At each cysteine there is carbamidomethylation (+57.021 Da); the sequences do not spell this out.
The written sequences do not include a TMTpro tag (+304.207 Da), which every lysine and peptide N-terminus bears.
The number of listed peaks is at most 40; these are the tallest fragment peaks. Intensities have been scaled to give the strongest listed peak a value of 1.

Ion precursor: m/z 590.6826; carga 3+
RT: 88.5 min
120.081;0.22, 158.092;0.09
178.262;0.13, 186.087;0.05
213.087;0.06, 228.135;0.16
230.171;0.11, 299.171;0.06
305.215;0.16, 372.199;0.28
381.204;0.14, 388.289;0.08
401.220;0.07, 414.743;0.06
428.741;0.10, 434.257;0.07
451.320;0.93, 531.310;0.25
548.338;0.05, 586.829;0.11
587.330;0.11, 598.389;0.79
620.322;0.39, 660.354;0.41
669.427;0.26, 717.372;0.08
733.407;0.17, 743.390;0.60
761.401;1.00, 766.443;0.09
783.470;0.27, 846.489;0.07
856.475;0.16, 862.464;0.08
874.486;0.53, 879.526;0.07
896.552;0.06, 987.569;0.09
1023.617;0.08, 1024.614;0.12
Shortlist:
  PEETILNAFK [98%]
Modifications: only the fixed ones; Monoisotopic mass: 1769.0220 Da; Precursor error: +2.2 ppm; Bonds covered: 8 of 9; Residues whose order the peaks leave open: P1-E2
Annotated peaks: F immonium = 120.08 | internal-NA-CO = 158.09 | internal-NA = 186.09 | internal-LN = 228.14 | internal-LNA = 299.17 | tag ion = 305.22 | y1+ = 451.32 | b2+ = 531.31 | y2+ = 598.39 | b3+ = 660.35 | y3+ = 669.43 | a4+ = 733.41 | b4-H2O+ = 743.39 | b4+ = 761.40 | y4-NH3+ = 766.44 | y4+ = 783.47 | a5+ = 846.49 | b5-H2O+ = 856.48 | b5+ = 874.49 | y5-NH3+ = 879.53 | y5+ = 896.55 | b6+ = 987.57

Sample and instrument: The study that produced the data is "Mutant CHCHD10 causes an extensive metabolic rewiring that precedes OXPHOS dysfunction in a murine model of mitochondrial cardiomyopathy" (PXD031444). The sample was obtained from Mus musculus. The sample: material: heart. The digest was prepared with trypsin. Spectra from Orbitrap Fusion Lumos, fragmentation method HCD.